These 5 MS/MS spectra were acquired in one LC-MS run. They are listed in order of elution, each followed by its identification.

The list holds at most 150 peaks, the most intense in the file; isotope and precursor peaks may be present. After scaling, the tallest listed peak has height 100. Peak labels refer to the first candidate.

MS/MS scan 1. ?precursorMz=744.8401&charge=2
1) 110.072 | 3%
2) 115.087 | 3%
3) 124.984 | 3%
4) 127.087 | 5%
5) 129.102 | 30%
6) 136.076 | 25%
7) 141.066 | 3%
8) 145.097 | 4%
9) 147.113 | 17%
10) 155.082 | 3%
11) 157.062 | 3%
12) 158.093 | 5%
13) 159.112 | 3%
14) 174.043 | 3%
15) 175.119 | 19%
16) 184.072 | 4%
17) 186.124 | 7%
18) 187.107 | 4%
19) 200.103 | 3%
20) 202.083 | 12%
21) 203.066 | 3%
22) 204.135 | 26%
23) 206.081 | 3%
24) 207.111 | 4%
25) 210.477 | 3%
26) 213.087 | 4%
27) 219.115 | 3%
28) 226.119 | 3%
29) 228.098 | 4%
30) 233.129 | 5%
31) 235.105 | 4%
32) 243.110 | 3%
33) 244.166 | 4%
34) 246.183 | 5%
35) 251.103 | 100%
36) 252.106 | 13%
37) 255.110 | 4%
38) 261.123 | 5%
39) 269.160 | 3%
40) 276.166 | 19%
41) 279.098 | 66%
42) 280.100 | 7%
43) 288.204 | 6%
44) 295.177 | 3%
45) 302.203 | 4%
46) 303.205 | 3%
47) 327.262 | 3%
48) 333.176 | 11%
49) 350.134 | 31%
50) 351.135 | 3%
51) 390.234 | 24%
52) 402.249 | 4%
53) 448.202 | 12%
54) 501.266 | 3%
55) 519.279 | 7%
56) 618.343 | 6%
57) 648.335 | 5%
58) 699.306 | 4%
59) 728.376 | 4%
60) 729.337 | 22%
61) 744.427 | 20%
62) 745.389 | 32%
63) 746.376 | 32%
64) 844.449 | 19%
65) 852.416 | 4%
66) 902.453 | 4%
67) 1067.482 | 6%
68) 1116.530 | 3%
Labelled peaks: 129.10 y1-H2O | 136.08 imm. Y | 147.11 y1 | 184.07 internal NS-H2O | 186.12 y2-H2O | 187.11 y2-NH3 | 202.08 internal NS | 204.14 y2 | 207.11 internal YA-CO | 235.11 internal YA | 251.10 a2 | 252.11 a2 M+1 | 279.10 b2 | 280.10 b2 M+1 | 350.13 b3 | 351.14 b3 M+1 | 390.23 y4 | 501.27 y5-H2O | 519.28 y5 | 618.34 y6 | 852.42 y8 | 902.45 y9-CH4SO
Putative IDs: {"DYAATNSM(ox)VESVGK isolated at M+1": "secure, 99%"}

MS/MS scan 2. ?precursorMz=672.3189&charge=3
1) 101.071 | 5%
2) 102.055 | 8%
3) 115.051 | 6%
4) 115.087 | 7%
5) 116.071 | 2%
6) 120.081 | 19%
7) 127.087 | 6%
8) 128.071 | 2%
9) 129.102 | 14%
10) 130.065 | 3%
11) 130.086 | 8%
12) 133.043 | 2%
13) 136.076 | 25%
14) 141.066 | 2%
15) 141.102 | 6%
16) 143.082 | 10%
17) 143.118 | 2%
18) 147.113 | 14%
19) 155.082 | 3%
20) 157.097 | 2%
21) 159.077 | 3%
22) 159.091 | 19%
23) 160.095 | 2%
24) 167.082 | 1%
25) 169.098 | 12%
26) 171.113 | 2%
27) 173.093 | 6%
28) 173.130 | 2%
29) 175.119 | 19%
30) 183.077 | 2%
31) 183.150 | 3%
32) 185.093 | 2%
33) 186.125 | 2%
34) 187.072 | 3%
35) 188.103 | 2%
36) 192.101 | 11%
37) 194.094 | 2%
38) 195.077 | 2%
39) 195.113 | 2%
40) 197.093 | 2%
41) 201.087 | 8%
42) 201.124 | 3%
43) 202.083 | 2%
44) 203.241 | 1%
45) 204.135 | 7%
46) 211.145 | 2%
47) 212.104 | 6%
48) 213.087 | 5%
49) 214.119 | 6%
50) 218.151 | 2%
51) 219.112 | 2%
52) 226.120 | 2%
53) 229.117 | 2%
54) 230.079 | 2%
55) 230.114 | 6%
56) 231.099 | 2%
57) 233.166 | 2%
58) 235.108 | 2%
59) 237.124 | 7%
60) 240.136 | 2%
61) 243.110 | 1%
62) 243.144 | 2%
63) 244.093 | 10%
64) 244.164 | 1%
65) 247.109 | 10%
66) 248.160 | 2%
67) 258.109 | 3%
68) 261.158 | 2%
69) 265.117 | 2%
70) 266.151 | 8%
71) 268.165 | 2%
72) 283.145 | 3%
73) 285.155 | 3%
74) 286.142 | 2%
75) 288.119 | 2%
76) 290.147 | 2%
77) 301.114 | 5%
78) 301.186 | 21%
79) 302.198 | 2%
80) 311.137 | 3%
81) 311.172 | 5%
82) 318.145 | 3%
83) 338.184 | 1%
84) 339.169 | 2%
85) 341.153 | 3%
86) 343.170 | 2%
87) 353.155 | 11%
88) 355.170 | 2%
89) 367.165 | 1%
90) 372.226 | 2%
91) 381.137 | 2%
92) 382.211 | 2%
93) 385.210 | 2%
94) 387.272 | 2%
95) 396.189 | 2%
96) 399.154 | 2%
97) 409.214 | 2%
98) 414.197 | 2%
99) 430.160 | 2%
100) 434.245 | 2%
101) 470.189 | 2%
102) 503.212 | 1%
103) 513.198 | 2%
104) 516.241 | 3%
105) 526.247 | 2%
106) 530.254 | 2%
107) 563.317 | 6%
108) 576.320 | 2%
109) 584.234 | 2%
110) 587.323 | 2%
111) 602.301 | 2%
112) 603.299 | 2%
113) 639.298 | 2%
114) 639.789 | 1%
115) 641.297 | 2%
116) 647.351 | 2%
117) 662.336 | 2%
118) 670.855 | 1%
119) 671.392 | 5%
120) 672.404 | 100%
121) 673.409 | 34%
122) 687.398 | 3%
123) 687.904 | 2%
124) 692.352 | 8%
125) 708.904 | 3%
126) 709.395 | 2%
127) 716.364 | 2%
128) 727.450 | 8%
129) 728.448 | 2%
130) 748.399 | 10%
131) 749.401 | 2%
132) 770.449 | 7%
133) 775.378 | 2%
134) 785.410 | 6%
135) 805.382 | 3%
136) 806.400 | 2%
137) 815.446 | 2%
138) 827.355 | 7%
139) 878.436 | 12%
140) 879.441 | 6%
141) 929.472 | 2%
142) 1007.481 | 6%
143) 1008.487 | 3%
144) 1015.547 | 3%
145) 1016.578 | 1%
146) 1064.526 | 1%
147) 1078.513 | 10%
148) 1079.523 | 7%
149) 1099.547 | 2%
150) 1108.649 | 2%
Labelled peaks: 101.07 imm. Q | 102.06 imm. E | 115.09 a2 | 129.10 y1-H2O | 130.09 y1-NH3 | 143.08 b2 | 147.11 y1 | 159.09 imm. W | 160.10 imm. W M+1 | 186.13 a3 | 204.14 y2 | 214.12 b3 | 226.12 internal APG | 285.16 b4 | 301.19 y3 | 372.23 y4 | 396.19 b5-H2O | 414.20 b5 | 785.41 y8 | 1099.55 y10
Putative IDs: {"AAAAENEEQWQGLNEAPGK isolated at M+2": "secure, 98%"}

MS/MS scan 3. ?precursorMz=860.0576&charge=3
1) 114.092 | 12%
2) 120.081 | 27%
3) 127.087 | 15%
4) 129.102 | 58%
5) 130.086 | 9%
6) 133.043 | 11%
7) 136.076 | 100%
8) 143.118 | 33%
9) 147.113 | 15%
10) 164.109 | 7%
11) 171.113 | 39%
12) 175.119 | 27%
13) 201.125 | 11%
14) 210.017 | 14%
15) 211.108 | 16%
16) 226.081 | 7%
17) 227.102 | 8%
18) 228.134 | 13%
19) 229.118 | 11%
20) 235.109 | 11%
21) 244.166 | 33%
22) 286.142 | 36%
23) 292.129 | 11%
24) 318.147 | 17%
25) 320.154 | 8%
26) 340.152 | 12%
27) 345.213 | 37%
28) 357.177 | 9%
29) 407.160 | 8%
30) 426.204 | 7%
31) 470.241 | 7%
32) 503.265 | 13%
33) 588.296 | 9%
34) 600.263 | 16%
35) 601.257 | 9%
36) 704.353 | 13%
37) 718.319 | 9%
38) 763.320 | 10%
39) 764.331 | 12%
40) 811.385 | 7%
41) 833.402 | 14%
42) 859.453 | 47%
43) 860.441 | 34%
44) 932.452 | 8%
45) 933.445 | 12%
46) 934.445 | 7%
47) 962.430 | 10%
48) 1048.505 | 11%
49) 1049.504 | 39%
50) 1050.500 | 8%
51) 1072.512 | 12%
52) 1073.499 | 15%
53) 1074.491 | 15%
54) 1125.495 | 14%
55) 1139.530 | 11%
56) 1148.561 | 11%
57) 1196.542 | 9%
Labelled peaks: 114.09 a1 | 129.10 y1-H2O | 130.09 y1-NH3 | 136.08 imm. Y | 147.11 y1 | 201.13 a2 | 211.11 b2-H2O | 228.13 y5-H2O++ | 229.12 b2 | 235.11 internal AY | 244.17 y2 | 292.13 internal QY | 340.15 b3-H2O | 345.21 y3 | 600.26 b5 | 704.35 y8 | 763.32 b6 | 833.40 y9 | 962.43 y10 | 1073.50 b9-H2O | 1074.49 b9-NH3 | 1125.50 y11 | 1196.54 y12
Putative IDs: {"(ac)-VSENQYTINYQAYEEGSSAGTPK": "probable, 85%"}

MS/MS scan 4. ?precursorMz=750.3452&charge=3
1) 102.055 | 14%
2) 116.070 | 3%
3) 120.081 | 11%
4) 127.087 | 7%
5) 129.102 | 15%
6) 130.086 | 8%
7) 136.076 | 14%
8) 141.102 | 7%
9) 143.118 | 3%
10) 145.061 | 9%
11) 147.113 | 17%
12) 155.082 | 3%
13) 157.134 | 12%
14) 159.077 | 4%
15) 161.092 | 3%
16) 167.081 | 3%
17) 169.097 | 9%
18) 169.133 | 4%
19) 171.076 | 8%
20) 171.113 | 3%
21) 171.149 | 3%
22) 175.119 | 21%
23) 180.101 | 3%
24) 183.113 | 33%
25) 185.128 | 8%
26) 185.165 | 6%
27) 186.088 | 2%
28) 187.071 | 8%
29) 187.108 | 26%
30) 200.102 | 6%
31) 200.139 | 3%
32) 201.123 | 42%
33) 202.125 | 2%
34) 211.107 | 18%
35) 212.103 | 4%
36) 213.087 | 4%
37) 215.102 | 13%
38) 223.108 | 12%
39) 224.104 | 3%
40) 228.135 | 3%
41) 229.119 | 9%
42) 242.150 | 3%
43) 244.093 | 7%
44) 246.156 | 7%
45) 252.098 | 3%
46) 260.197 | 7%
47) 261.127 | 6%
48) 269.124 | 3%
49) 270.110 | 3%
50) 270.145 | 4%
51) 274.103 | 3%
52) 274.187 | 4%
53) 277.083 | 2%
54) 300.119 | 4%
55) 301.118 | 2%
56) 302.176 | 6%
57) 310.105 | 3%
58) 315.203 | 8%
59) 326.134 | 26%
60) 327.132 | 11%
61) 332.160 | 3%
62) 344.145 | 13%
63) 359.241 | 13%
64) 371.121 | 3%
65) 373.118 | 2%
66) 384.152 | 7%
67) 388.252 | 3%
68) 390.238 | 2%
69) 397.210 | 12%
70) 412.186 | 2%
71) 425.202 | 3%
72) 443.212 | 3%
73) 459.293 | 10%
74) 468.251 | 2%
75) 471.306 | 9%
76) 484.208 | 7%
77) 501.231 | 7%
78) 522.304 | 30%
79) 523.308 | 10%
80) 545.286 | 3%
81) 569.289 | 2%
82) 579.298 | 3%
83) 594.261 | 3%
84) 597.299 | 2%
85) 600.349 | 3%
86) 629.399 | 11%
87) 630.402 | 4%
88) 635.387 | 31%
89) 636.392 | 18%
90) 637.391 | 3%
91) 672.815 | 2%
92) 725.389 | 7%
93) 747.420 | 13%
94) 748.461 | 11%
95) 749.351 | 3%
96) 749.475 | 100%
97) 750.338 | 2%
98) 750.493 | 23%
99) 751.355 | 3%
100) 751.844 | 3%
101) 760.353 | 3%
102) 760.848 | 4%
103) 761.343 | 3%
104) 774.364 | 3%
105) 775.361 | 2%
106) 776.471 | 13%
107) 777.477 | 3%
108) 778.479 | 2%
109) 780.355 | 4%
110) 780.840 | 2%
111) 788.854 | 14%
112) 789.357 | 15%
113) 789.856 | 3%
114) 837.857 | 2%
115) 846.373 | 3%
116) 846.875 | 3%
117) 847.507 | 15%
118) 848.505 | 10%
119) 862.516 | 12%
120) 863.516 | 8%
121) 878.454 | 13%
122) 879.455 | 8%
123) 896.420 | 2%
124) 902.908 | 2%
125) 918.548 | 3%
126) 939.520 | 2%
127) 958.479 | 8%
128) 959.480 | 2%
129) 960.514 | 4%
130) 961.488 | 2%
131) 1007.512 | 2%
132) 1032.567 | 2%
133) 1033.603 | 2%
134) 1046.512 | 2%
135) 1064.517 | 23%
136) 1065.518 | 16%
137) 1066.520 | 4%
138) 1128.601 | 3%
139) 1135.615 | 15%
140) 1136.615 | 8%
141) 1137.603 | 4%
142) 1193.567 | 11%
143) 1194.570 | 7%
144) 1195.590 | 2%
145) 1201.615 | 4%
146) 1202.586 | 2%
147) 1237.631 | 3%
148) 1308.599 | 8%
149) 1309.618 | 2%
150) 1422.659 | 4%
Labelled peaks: 102.06 a1 | 120.08 imm. F | 129.10 y1-H2O | 130.09 y1-NH3 | 147.11 y1 | 200.14 y2-H2O | 201.12 a2 | 202.13 a2 M+1 | 211.11 b2-H2O | 229.12 b2 | 269.12 internal GPN | 270.11 internal DGP | 315.20 y3 | 326.13 b3-H2O | 327.13 internal PND | 344.15 b3 | 384.15 internal DGPN | 425.20 b4-H2O | 443.21 b4 | 471.31 y4 | 600.35 y5 | 747.42 y6 | 760.35 y13++ | 760.85 y13++ M+1 | 761.34 y13++ M+2 | 780.36 y14-NH3++ | 788.85 y14++ | 789.36 y14++ M+1 | 789.86 y14++ M+2 | 837.86 y15-NH3++ | 846.37 y15++ | 846.88 y15++ M+1 | 878.45 y7 | 879.46 y7 M+1 | 902.91 y16++ | 1007.51 y8 | 1046.51 y9-H2O | 1064.52 y9 | 1065.52 y9 M+1 | 1066.52 y9 M+2 | 1193.57 y10 | 1194.57 y10 M+1 | 1308.60 y11 | 1422.66 y12
Putative IDs: {"EVDVLDGPNDEGEMFERPAK isolated at M+2": "secure, 98%"}

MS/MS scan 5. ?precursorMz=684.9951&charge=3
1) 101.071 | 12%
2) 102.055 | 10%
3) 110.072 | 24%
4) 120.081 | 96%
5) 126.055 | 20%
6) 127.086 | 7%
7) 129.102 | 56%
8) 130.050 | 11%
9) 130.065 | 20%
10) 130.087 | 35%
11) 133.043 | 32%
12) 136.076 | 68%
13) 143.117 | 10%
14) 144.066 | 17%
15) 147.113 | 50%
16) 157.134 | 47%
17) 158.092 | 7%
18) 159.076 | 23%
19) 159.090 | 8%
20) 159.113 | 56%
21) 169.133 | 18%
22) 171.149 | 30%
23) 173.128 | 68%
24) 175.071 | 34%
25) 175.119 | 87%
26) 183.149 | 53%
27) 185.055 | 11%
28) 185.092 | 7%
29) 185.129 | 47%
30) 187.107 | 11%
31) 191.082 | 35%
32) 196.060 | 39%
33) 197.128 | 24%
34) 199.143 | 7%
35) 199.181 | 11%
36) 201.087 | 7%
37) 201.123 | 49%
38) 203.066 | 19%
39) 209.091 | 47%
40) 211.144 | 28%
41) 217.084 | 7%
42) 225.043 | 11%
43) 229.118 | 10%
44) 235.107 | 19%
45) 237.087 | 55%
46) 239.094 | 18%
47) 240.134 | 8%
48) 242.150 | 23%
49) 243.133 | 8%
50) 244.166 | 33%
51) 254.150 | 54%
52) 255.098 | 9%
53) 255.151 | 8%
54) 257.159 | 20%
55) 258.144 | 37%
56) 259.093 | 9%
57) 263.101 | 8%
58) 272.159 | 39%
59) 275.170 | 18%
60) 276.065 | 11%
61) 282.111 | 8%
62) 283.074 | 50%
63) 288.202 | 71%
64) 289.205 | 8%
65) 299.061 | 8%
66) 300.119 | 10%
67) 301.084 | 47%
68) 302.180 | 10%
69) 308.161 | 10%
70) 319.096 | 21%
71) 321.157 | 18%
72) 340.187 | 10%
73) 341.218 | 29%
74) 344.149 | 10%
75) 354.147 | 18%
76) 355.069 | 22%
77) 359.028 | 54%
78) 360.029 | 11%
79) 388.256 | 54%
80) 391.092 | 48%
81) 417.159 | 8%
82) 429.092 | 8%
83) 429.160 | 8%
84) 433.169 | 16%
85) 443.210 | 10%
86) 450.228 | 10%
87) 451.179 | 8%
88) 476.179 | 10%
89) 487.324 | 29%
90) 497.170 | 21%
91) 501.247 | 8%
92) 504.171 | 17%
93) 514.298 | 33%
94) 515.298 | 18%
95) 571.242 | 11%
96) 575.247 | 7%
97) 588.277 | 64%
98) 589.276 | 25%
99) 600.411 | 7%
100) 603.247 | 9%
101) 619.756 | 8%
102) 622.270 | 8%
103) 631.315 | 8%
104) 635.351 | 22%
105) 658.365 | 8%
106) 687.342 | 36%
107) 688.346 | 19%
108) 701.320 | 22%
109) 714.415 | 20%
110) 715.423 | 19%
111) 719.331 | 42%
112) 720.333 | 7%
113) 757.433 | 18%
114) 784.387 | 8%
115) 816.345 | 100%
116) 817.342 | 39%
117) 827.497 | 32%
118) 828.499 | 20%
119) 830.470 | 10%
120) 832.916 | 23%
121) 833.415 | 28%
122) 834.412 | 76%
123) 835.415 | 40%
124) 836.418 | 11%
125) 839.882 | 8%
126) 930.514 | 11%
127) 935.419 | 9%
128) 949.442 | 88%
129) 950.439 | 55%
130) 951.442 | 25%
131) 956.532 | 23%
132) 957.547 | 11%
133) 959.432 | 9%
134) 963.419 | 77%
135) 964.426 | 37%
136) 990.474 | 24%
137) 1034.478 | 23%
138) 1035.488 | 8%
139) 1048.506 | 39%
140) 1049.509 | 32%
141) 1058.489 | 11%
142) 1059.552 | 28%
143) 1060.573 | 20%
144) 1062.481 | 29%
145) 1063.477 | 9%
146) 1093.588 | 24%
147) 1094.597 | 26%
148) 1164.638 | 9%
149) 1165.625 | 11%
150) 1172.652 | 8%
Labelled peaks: 101.07 imm. Q | 120.08 imm. F | 129.10 y1-H2O | 130.09 y1-NH3 | 133.04 imm. C(cam) | 147.11 y1 | 175.07 a2 | 185.06 b2-H2O | 203.07 b2 | 244.17 y4++ | 257.16 y2-H2O | 258.14 y2-NH3 | 275.17 y2 | 341.22 internal VLQ | 388.26 y3 | 391.09 internal C(cam)DD | 487.32 y4 | 600.41 y5 | 603.25 b11-NH3++ | 701.32 b7 | 816.35 b8 | 817.34 b8 M+1 | 830.47 y7 | 935.42 a9 | 963.42 b9 | 964.43 b9 M+1 | 1062.48 b10 | 1063.48 b10 M+1
Putative IDs: {"DSGGLRDDFVC(cam)DDIVLQK isolated at M+1": "secure, 99%"}

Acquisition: The sample was obtained from Phaeodactylum tricornutum. 20 µg protein stacked in NuPAGE gel, in-gel trypsin digestion, tip-based strong cation exchange into 4 fractions, C18 desalting; nanoLC (Reprosil C18, 140 min gradient) on Q Exactive HF, data-dependent MS/MS. Experimental condition: strain: Pt1 CCMP2561; material: cells; time: 7 days. Protein cleavage by trypsin. Spectra were acquired by HCD fragmentation; the instrument was Q Exactive HF.